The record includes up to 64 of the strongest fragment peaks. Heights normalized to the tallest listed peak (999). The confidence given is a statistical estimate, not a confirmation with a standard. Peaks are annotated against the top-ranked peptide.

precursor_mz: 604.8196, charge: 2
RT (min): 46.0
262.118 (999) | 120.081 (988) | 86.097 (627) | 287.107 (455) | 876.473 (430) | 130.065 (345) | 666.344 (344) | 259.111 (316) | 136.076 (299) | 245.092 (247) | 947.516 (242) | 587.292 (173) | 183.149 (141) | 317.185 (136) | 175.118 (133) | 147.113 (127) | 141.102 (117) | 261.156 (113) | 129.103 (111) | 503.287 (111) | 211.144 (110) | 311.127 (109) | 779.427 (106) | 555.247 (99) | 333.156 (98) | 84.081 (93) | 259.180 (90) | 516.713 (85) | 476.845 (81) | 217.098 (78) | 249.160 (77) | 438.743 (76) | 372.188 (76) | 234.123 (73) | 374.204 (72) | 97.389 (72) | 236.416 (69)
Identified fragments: y1 147.113 | y2 261.156 | y4 503.287 | y5 666.344 | y6 779.427 | y7 876.473 | y7^2 438.743 | y8 947.516 | b2 262.118 | b3 333.156 | y1-H2O 129.103 | y3-H2O 372.188 | b2-NH3 245.092 | a2 234.123 | internal-PI-CO 183.149 | internal-PI 211.144 | internal-PIY 374.204 | immonium K-NH3 84.081 | immonium L/I 86.097 | immonium F 120.081 | immonium Y 136.076
Interpretation: FNAPIYLENK, probability 99%
Chemical formula: C57H85N13O16; Theoretical neutral mass: 1207.6237 Da; Explained intensity: 69%; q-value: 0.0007; Protein: H/ACA ribonucleoprotein complex subunit GAR1 (GAR1, P28007); Residues: 63-72; Precursor neutral mass: 1207.625 Da; Specificity: one end was not made by the enzyme; Residues whose order the peaks leave open: F1-N2, L7-E8

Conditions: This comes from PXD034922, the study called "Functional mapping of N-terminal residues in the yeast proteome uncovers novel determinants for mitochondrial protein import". In terms of species, the sample is from Saccharomyces cerevisiae. The study tests whether N-terminal acetyltransferases NatA, NatB and NatC bind translating ribosomes that make specific sets of proteins, especially mitochondrial precursors for NatC. Protein A-tagged catalytic subunits (Ard1p, Nat3p, Mak3p) were immunoprecipitated by selective translating ribosome affinity purification, with an untagged strain as control. Co-purified proteins were identified by label-free LC-MS/MS in two independent experiments. Conditions of this sample: strain: BY4741; material: cells; genotype: MAK3-protein A tagged; treatment: bait Mak3p (NatC); extract: IgG affinity purification of translating ribosomes (sel-TRAP). Proteolytic enzyme: trypsin. Instrument = Q Exactive; fragmentation = HCD.